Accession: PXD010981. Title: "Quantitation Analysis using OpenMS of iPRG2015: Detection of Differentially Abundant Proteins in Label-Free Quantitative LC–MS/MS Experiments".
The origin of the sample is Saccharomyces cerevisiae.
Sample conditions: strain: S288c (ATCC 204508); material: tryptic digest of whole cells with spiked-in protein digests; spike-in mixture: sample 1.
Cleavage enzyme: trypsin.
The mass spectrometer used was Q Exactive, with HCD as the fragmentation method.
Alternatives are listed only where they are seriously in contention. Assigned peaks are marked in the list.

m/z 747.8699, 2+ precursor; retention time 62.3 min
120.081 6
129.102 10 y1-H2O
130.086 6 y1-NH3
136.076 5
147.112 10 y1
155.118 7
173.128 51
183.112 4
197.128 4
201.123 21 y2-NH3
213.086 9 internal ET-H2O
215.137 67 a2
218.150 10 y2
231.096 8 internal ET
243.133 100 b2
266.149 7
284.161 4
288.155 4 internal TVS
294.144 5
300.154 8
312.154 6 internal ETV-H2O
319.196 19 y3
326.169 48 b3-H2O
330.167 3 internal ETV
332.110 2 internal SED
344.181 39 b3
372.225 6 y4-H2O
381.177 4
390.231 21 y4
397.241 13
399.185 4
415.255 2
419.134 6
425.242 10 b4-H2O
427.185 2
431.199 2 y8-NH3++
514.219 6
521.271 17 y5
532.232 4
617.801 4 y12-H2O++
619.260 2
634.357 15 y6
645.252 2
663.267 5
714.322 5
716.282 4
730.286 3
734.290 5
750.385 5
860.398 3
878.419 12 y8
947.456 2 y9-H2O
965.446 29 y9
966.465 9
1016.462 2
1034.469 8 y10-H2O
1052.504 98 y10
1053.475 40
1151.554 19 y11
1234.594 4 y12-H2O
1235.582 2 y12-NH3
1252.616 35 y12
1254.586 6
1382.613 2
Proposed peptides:
1. IETVSSEDLMATAK (secure)
Modified residues: none
Chemical formula: C62H107N15O25S
Precursor mass error: -2.1 ppm
Intensity explained: 73%
Cleavages seen: 11 of 13
Protein's organism: Saccharomyces cerevisiae
Order not shown by the fragments: I1-E2, E7-D8